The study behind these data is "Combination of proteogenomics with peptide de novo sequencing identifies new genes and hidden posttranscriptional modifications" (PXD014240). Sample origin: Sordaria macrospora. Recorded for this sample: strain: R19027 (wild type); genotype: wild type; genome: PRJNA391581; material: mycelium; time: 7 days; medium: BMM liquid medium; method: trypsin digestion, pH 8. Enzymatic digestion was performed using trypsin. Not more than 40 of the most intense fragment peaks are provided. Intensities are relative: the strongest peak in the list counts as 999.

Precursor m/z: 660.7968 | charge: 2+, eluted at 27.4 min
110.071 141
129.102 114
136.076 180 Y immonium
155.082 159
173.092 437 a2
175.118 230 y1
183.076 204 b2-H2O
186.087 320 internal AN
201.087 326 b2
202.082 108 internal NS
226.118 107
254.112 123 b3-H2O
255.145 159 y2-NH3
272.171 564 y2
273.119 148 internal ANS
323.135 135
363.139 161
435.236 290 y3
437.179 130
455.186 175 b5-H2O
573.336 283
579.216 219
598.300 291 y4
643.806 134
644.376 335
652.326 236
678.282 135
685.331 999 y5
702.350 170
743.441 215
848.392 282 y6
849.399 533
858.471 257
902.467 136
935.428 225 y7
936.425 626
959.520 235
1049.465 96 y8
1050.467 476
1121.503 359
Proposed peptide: EAANSYSYYPR
Reliability: 0.99
Modified residues: none; Elemental formula: C59H81N15O20; Theoretical neutral mass: 1319.5782 Da; Mass error: +0.6 ppm; Share of listed intensity explained: 49%; Cleavages seen: 9 of 10; Protein match: 6-phosphogluconolactonase (SMACR_07732, A0A8S8ZMK4); Protein positions: 319-329; Neutral mass: 1319.579 Da; Order not fixed by the main ion series: E1-A2